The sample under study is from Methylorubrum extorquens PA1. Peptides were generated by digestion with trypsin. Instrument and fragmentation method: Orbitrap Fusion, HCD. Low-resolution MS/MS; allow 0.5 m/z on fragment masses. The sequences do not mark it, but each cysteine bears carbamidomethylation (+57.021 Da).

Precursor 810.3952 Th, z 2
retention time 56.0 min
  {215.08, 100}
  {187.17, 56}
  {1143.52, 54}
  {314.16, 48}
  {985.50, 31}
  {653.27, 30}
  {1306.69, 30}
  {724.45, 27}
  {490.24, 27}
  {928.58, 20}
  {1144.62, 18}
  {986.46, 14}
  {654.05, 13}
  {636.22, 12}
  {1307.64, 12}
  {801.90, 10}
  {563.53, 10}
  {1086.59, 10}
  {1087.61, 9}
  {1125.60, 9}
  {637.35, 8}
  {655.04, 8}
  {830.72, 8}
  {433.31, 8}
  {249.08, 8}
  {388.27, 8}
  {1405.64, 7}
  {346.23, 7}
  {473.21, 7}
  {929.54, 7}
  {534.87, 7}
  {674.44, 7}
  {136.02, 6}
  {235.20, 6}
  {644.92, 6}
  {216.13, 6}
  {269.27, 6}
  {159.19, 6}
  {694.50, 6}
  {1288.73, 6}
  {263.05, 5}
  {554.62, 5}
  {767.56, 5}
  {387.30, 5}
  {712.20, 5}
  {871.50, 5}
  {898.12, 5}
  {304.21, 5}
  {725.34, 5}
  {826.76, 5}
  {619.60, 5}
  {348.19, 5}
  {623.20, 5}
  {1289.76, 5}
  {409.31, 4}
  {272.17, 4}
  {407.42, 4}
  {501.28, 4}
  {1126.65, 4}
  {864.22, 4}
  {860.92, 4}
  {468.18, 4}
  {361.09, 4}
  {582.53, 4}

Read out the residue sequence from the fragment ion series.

The neutral mass is 1618.776 Da for the 2+ precursor at m/z 810.3952.

y series (read from the C-terminus; start 19.018, water plus a proton):
y(n) 346.23: +327.21 = an unassigned stretch
y(n) 433.31: +87.08 = S
y(n) 490.24: +56.93 = G
y(n) 653.27: +163.03 = Y
y(n) 724.45: +71.18 = A
y(n) 871.50: +147.05 = F
y(n) 928.58: +57.08 = G
y(n) 985.50: +56.92 = G
y(n) 1086.59: +101.09 = T
y(n) 1143.52: +56.93 = G
y(n) 1306.69: +163.17 = Y
y(n) 1405.64: +98.95 = V
From the last y ion up to MH+: 214.14 = a gap that fits D + V, or L/I + T (order open)

Take a proton (1.007) as the start and read the b series from the N-terminus:
b2 215.08: +214.07 = a gap that fits D + V, or L/I + T (order open)
b3 314.16: +99.08 = V

Together the steps give <gap 214.07>VYGTGGFAYGS<gap 327.21>, with each open stretch written as its mass.

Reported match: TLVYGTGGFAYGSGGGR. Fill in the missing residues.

214.07 = TL (calculated 214.132)
327.21 = GGGR (calculated 327.166)
Whole peptide: calculated 1618.774 Da, measured 1618.776.

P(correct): 99%
Peak labels: 136.02 is immonium Y; 187.17 is a2+; 215.08 is b2+; 272.17 is y3-NH3+; 314.16 is b3+; 346.23 is y4+; 433.31 is y5+; 473.21 is y6-NH3+; 490.24 is y6+; 563.53 is y13-H2O++; 636.22 is y7-NH3+; 653.27 is y7+; 674.44 is b7-H2O+; 724.45 is y8+; 725.34 is y8+ iso1; 871.50 is y9+; 928.58 is y10+; 929.54 is y10+ iso1; 985.50 is y11+; 986.46 is y11+ iso1; 1086.59 is y12+; 1125.60 is y13-H2O+; 1143.52 is y13+; 1144.62 is y13+ iso1; 1288.73 is y14-H2O+; 1289.76 is y14-H2O+ iso1; 1306.69 is y14+; 1307.64 is y14+ iso1; 1405.64 is y15+